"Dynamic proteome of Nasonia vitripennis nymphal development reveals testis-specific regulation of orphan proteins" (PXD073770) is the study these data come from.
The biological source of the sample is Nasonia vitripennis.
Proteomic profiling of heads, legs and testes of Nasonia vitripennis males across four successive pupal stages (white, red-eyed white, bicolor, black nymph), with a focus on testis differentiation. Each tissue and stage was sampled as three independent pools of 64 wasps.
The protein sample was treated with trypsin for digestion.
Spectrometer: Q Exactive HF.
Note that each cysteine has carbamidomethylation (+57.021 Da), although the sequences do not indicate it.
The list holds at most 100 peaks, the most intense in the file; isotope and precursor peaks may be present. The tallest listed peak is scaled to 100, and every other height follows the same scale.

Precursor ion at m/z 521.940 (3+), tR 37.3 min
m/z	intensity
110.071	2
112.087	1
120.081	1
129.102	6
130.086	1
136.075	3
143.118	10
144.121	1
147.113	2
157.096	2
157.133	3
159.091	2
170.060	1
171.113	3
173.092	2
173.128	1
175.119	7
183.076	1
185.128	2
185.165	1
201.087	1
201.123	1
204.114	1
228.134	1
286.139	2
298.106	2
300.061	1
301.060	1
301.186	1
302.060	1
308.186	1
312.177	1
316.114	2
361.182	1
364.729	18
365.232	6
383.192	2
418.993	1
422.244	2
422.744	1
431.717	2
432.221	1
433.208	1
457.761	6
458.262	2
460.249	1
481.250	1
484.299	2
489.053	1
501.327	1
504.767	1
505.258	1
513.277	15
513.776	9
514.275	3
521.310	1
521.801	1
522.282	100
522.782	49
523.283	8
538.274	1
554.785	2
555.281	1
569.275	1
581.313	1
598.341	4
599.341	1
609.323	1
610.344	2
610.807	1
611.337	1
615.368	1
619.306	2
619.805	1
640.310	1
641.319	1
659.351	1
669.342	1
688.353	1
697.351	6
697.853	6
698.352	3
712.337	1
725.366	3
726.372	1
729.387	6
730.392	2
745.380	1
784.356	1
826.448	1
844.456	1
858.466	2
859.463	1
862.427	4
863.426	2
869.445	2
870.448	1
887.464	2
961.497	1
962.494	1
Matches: {"AVGVEFVHDGQLHR": "99%"}
Elemental formula: C69H106N22O20 | Theoretical neutral mass: 1562.7954 Da | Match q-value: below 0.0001 | Source protein: Glucose-methanol-choline oxidoreductase N-terminal domain-containing protein (A0A7M7G9C6) | Residues: 287-300 | Observed mass: 1562.798 Da | Residues whose order the peaks leave open: A1-V2, G10-L12
Interpreted peaks: 110.07 -> immonium H, 112.09 -> immonium R-17, 120.08 -> immonium F, 143.12 -> a2, 144.12 -> a2 iso1, 171.11 -> b2, 175.12 -> y1, 228.13 -> b3, 286.14 -> GVE internal, 312.18 -> y2, 431.72 -> y7^2, 432.22 -> y7^2 iso1, 433.21 -> GVEF internal, 481.25 -> y8^2, 554.79 -> y9^2, 610.34 -> y5, 619.31 -> y10^2, 619.81 -> y10^2 iso1, 688.35 -> y12-18^2, 697.35 -> y12^2, 697.85 -> y12^2 iso1, 698.35 -> y12^2 iso2, 725.37 -> y6, 726.37 -> y6 iso1, 862.43 -> y7, 863.43 -> y7 iso1, 961.50 -> y8, 962.49 -> y8 iso1